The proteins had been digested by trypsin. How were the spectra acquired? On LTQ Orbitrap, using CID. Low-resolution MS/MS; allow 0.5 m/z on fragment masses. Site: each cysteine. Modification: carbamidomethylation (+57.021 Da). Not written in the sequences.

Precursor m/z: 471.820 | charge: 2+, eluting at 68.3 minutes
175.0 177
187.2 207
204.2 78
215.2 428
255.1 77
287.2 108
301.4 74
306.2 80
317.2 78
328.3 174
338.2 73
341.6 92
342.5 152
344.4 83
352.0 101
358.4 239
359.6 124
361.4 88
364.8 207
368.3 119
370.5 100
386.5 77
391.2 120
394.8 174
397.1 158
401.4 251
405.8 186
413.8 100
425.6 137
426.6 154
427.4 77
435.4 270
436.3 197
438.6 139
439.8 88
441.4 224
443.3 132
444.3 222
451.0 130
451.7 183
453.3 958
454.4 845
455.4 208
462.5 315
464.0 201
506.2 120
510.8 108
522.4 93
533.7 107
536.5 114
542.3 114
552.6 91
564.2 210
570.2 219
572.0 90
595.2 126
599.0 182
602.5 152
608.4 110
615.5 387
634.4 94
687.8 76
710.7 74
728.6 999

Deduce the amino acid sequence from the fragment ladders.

Since the precursor at m/z 471.820 has charge 2+, its neutral mass is 941.625 Da.

y ladder, starting at 19.018 for water plus a proton, read from the C-terminus:
y1 175.0: +156.0 = R
y3 401.4: +226.4 = tentatively E + P, or L/I + L/I, order unknown
y5 615.5: +214.1 = tentatively D + V, or L/I + T, order unknown
y6 728.6: +113.1 = L/I
Remaining mass between the last y ion and MH+: 214.0 = tentatively D + V, or L/I + T, order unknown

Series: b; read from: N-terminus; start: a proton (1.007):
b2 215.2: +214.2 = tentatively D + V, or L/I + T, order unknown
b3 328.3: +113.1 = L/I
b4 441.4: +113.1 = L/I
b5 542.3: +100.9 = T
How far from the last b ion to MH+ minus water? 382.3 = a gap that this step does not resolve

From these steps alone: [214.2 Da]LLT[226.4 Da]R. L stands for leucine or isoleucine, which have the same mass.

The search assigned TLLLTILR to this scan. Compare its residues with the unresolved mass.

214.2: TL, 214.132 by calculation
226.4: IL, 226.168 by calculation
The peptide's calculated mass is 941.627 Da.

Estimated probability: 95%
Peak labels:
175.0,y1
187.2,a2
215.2,b2
328.3,b3
401.4,y3
441.4,b4
462.5,prec-H2O++
542.3,b5
615.5,y5
710.7,y6-H2O
728.6,y6